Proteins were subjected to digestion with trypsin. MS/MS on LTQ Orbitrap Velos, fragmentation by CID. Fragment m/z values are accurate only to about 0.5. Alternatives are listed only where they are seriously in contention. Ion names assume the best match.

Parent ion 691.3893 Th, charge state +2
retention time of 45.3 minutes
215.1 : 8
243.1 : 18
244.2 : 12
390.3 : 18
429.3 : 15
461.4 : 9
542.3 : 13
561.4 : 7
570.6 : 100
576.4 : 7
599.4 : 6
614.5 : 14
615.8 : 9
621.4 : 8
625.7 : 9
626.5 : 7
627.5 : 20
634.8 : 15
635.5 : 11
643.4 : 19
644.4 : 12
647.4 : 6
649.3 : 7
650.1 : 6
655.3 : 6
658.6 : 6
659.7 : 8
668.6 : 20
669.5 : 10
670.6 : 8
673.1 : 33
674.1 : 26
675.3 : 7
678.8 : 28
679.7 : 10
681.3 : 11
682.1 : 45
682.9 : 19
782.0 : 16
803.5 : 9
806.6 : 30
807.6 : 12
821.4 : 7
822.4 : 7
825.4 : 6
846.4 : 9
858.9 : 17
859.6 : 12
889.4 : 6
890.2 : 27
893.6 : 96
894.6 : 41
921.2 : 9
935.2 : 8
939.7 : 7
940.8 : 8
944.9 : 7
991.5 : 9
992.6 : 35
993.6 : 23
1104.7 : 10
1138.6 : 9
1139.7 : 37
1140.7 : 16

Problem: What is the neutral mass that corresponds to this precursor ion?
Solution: 1380.764 Da, the result of (m/z minus 1.00728) times 2.

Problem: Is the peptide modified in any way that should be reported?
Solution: Modifications to report: none.

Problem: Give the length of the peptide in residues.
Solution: 12 residues in total.

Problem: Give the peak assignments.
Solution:
244.2: y2
429.3: y4
542.3: y5
643.4: y6
806.6: y7
893.6: y8
992.6: y9
1139.7: y10
570.6: y10++
634.8: y11++
243.1: b2
390.3: b3
576.4: b5
1138.6: b10
215.1: a2
461.4: a4
682.1: p-H2O++
807.6: y7 M+1
894.6: y8 M+1
993.6: y9 M+1
1140.7: y10 M+1

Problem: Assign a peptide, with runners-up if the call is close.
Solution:
  LEFVSYTLGKPK, probability 0.99